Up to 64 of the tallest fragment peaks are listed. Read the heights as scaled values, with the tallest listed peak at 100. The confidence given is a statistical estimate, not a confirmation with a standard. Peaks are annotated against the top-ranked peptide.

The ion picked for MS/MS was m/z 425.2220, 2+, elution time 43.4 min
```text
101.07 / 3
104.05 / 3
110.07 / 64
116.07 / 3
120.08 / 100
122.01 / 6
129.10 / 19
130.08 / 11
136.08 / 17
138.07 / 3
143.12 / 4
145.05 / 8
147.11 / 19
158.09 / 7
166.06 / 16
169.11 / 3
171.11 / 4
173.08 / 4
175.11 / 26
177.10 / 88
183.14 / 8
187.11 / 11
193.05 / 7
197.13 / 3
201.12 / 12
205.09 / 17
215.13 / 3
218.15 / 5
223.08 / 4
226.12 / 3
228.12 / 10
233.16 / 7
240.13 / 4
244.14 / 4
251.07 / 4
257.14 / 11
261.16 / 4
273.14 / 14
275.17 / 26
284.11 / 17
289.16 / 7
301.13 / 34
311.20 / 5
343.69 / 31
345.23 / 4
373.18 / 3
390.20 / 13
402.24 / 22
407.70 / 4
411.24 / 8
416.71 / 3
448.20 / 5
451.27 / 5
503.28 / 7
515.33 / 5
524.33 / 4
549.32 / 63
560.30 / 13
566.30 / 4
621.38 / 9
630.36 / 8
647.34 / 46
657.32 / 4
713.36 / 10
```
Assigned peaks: 110.07 Imm-H, 120.08 Imm-F, 136.08 Imm-Y, 143.12 int(LG-CO), 158.09 y(1)-NH3, 171.11 int(LG), 273.14 a(2), 289.16 y(3), 301.13 b(2), 343.69 y(6) 2+, 402.24 y(4), 416.71 p-NH3 2+, 448.20 b(3), 549.32 y(5)
Possible peptides:
#1 YHFLGGR: 0.90
Share of listed intensity explained: 42% | Bonds covered: 4 of 6 | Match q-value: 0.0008 | Observed mass: 848.429 Da | Order not shown by the fragments: G5-R7
Probably mixed in: GFSGLDGAK (2+), giving 147.11 y(1), 218.15 y(2), 275.17 y(3), 390.20 y(4), 503.28 y(5), 560.30 y(6), 647.34 y(7)

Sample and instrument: The sample is from Gallus gallus. The peptides result from digestion with trypsin. MS/MS acquired on Q Exactive.